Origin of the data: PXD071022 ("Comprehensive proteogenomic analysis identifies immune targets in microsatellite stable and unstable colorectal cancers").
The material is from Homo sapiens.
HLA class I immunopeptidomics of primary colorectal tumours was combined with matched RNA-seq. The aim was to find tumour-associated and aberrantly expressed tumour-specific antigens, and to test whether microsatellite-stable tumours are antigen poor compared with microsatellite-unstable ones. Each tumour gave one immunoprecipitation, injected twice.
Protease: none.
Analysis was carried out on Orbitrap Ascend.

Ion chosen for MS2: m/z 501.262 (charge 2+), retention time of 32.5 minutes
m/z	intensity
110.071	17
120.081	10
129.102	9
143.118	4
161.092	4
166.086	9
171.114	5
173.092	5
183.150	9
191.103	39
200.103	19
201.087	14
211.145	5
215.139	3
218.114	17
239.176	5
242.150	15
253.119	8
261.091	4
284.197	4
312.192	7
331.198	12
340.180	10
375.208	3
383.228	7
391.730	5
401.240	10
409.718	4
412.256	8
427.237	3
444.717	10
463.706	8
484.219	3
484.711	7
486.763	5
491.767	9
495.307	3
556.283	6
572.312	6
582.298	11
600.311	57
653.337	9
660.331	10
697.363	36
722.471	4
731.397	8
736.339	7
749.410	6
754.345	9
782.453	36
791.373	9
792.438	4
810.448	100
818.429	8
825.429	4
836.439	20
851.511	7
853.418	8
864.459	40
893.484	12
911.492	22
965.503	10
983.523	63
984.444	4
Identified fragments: 864.46 [y8] | 836.44 [b8] | 110.07 [immonium H] | 120.08 [immonium F] | 166.09 [y1] | 731.40 [b7-H2O] | 253.12 [y2] | 818.43 [b8-H2O] | 749.41 [b7] | 409.72 [b8-H2O++] | 375.21 [b7++]
Match: HPRAVSTSF (prob. 90%)
PTMs: none | Chemical formula: C44H68N14O13 | Cleavages seen: 3 of 8 | Source protein: Disco-interacting protein 2 homolog C (DIP2C, Q9Y2E4) | Location: 1289-1297 | Species: Homo sapiens | Stretches of unproven order: P2-T7